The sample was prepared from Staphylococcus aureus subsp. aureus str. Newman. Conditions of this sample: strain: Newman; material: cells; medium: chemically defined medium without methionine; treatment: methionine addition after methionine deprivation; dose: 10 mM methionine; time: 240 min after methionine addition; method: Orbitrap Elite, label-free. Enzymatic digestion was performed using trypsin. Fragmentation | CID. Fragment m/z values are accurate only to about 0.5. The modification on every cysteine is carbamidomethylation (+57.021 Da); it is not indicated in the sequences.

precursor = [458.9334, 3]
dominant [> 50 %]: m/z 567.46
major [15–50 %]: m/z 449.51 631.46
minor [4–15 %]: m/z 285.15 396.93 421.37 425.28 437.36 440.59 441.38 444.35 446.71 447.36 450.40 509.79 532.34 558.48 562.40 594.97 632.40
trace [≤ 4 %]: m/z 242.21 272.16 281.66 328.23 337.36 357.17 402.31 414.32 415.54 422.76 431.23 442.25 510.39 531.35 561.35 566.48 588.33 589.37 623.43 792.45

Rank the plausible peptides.
* IKDILTEHHIR - 99%

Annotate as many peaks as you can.
242.21: b2 | 357.17: b3 | 396.93: y6++ | 421.37: y10+++ | 425.28: y3 | 509.79: y8++ | 558.48: y9-H2O++ | 562.40: y4 | 567.46: y9++ | 631.46: y10++ | 792.45: y6

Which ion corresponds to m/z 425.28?
Ion: y3. m/z: 425.28. Corresponds to the last 3 residues (HIR), charge 1+.

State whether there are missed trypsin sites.
The sequence shows 1: after K2.

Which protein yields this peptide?
Peptidase M20/M25/M40 family protein (NWMN_2230, A0A0H3KA43), residues 31 to 41.

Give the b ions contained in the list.
b2 and b3.